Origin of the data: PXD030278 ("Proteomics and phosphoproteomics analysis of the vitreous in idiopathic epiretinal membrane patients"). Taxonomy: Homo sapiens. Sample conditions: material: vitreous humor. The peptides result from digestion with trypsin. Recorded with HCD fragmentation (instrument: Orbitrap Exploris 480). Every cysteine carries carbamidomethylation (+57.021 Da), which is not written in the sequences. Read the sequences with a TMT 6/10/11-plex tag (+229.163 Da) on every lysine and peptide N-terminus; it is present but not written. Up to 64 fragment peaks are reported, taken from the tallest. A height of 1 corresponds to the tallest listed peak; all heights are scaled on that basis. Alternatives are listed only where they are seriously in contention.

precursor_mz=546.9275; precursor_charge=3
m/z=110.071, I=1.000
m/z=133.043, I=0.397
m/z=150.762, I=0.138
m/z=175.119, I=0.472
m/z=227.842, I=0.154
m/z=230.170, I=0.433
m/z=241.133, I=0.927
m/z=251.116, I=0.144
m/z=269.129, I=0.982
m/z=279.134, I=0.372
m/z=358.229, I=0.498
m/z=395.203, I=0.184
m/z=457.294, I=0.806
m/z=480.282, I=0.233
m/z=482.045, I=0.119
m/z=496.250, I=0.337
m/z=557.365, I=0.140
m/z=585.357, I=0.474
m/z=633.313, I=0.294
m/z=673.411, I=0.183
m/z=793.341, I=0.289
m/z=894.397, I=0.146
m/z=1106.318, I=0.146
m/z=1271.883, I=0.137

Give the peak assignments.
175.119 -> y1, 395.203 -> y3, 496.250 -> y4, 633.313 -> y5, 793.341 -> y6, 894.397 -> y7, 358.229 -> b2, 457.294 -> b3, 585.357 -> b4, 110.071 -> imm H, 133.043 -> imm C(cam), 230.170 -> intact tag

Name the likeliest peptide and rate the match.
GAVQCTCHTGYR (99%)

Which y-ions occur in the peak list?
y1, y3, y4, y5, y6 and y7.

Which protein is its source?
Low-density lipoprotein receptor-related protein 4 (LRP4, O75096), residues 374 to 385.

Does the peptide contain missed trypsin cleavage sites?
The peptide contains none.